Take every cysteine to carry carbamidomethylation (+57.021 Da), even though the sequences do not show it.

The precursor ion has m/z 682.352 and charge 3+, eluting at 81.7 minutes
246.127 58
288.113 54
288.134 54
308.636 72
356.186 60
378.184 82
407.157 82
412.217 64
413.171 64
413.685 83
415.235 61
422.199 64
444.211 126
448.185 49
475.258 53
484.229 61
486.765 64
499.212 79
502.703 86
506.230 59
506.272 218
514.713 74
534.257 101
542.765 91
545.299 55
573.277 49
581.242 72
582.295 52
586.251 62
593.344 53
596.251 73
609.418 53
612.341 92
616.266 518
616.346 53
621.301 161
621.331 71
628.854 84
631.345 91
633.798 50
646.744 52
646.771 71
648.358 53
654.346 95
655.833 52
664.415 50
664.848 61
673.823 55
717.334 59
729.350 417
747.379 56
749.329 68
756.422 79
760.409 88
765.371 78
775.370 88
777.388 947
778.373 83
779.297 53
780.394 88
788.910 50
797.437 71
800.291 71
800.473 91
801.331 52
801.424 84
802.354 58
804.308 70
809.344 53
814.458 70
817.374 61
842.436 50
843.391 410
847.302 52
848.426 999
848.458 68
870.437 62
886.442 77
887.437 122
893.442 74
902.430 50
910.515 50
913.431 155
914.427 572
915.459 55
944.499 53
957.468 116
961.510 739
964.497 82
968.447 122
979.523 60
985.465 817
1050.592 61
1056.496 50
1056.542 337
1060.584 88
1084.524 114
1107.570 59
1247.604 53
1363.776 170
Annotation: y4 = 506.27, y5 = 621.30, y7 = 777.39, y8 = 848.43, y9 = 961.51, y10 = 1060.58, b6 = 616.27, b6^2 = 308.64, b7 = 729.35, b8 = 843.39, b8^2 = 422.20, b9 = 914.43, b10 = 985.47, b11 = 1084.52, b11^2 = 542.77, b8-NH3^2 = 413.69, b10-NH3 = 968.45, b10-H2O^2 = 484.23, b11-NH3^2 = 534.26, a10 = 957.47, a11 = 1056.54
Candidates: {"DRGATDINAAVLAGVDMISR": 0.99}
Modifications: none; Chemical formula: C84H145N27O30S; Explained intensity: 56%; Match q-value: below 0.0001; Observed mass: 2044.034 Da; Order taken from the database: D1-D6, G14-V15, M17-R20

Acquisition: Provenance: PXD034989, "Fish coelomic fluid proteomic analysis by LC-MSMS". Digestion was done with trypsin. Spectrometer: timsTOF Pro.